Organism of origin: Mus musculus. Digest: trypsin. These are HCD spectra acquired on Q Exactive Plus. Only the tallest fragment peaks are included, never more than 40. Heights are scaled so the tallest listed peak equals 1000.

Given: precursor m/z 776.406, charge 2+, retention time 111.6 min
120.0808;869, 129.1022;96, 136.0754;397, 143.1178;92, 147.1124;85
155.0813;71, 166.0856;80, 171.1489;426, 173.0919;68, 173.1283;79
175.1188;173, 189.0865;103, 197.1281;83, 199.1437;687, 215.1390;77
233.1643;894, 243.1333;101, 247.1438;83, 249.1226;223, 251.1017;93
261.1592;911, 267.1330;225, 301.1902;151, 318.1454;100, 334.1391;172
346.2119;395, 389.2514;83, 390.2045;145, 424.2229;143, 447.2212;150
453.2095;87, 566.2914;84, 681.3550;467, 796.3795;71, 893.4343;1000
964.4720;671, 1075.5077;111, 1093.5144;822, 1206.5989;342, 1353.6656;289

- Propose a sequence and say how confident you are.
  {"VVFIEAPDYETLR": "very strong"}

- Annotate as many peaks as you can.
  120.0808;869 imm(F), 129.1022;96 unassigned, 136.0754;397 imm(Y), 143.1178;92 unassigned, 147.1124;85 unassigned
155.0813;71 unassigned, 166.0856;80 unassigned, 171.1489;426 a2, 173.0919;68 unassigned, 173.1283;79 unassigned
175.1188;173 y1, 189.0865;103 unassigned, 197.1281;83 int. TL-18, 199.1437;687 b2, 215.1390;77 int. TL
233.1643;894 int. FI-28, 243.1333;101 int. IE, 247.1438;83 int. VF, 249.1226;223 unassigned, 251.1017;93 unassigned
261.1592;911 int. FI, 267.1330;225 unassigned, 301.1902;151 unassigned, 318.1454;100 unassigned, 334.1391;172 unassigned
346.2119;395 b3, 389.2514;83 y3, 390.2045;145 int. FIE, 424.2229;143 unassigned, 447.2212;150 y7(2+)
453.2095;87 unassigned, 566.2914;84 unassigned, 681.3550;467 y5, 796.3795;71 y6, 893.4343;1000 y7
964.4720;671 y8, 1075.5077;111 y9-18, 1093.5144;822 y9, 1206.5989;342 y10, 1353.6656;289 y11

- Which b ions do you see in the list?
  b2 and b3.